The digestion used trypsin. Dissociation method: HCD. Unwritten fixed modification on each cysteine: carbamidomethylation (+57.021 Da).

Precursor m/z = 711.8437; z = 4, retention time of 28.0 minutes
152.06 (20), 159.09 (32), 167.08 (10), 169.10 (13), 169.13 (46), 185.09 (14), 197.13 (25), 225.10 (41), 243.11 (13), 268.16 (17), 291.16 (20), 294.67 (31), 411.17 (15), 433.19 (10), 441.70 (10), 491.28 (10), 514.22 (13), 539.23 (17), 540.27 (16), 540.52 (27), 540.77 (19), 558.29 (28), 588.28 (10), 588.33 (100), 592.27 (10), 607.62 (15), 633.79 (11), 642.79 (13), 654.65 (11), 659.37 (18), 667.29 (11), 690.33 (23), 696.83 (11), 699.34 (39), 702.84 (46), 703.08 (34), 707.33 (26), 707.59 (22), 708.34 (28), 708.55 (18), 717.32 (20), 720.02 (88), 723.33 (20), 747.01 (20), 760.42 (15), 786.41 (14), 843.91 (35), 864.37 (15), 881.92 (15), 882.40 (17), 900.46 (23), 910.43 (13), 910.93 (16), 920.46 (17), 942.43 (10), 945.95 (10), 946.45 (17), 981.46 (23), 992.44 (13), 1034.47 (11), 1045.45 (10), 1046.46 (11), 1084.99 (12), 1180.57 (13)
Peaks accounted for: 291.16 -> y(3) +SGK; 491.28 -> y(5) +SL; 588.33 -> y(6) +P; 294.67 -> y(6) 2+; 659.37 -> y(7) +A; 760.42 -> y(8) +T; 786.41 -> y(17) 2+; 843.91 -> y(18) 2+ +D; 900.46 -> y(19) 2+ +L; 225.10 -> b(2) +SH; 411.17 -> b(3) +W; 539.23 -> b(4) +Q; 667.29 -> b(5) +Q; 441.70 -> b(7) 2+ +QS; 1045.45 -> b(8) +Y; 992.44 -> b(18) 2+; 864.37 -> b(7)-H2O; 433.19 -> b(7)-NH3 2+; 514.22 -> b(8)-H2O 2+; 1034.47 -> b(19)-NH3 2+; 707.33 -> p-H2O 4+; 707.59 -> p-NH3 4+; 167.08 -> int(PS-H2O); 169.10 -> int(AP); 185.09 -> int(PS); 159.09 -> Imm-W; 1046.46 -> b(8) iso1
Top hit: SHWQQQSYLDSGIHSGATTTAPSLSGK
Reliability: very strong, 99%
Molecular formula: C122H186N36O43
Precursor error: -0.6 ppm
Explained intensity: 41%
Bonds covered: 14 of 26
Specificity: one end was not made by the enzyme